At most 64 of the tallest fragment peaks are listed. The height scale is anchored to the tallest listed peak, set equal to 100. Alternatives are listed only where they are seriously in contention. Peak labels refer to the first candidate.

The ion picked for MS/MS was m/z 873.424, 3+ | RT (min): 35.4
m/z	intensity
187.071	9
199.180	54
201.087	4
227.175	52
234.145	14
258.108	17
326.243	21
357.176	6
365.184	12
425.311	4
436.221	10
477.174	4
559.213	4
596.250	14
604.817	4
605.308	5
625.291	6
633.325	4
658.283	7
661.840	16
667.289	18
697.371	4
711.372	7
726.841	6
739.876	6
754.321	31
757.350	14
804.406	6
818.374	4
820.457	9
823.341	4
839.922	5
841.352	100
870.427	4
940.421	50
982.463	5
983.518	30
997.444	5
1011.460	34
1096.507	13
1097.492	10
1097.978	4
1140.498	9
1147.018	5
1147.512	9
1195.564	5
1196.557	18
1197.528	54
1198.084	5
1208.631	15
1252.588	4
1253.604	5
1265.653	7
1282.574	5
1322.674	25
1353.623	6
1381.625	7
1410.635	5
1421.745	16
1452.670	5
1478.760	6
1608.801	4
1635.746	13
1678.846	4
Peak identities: 234.145 is y2, 365.184 is y3, 436.221 is y4, 596.250 is y5, 667.289 is y6, 754.321 is y7, 841.352 is y8, 940.421 is y9, 1011.460 is y10, 1140.498 is y11, 1197.528 is y12, 1353.623 is y14, 1410.635 is y15, 1635.746 is y17, 818.374 is y17^2, 1097.492 is y21^2, 1147.018 is y22^2, 1196.557 is y23^2, 227.175 is b2, 326.243 is b3, 425.311 is b4, 820.457 is b7, 983.518 is b8, 1208.631 is b10, 604.817 is b10^2, 1265.653 is b11, 633.325 is b11^2, 1322.674 is b12, 661.840 is b12^2, 1421.745 is b13, 711.372 is b13^2, 1478.760 is b14, 739.876 is b14^2, 804.406 is b15^2, 1678.846 is b16, 839.922 is b16^2, 823.341 is y8-H2O, 199.180 is a2, 187.071 is internal GE, 201.087 is internal EA, 258.108 is internal GEA, 357.176 is internal VGEA, 559.213 is internal EEHY, 1147.512 is y22^2 13C
Sequences that fit:
1) IIVVEEHYPQGGVGEAVSSAC(cam)AMSK, very high, 99%
Chemical formula: C112H180N30O38S2
Calculated monoisotopic mass: 2617.2516 Da
Bonds covered: 19 of 24
Source protein: transketolase (NEZAVI_LOCUS4462, A0A9P0EC84)
Residues: 556-580
Organism: Nezara viridula
Observed mass: 2617.250 Da
Residues whose order the peaks leave open: E5-H7, P9-Q10, S24-K25

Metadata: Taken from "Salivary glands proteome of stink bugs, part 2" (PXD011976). Sample: Nezara viridula. Conditions of this sample: material: salivary glands; sex and stage: mature female; extract: soluble protein extract, trypsin digest. Cleavage enzyme: trypsin. What were the spectra measured on? Q Exactive Plus.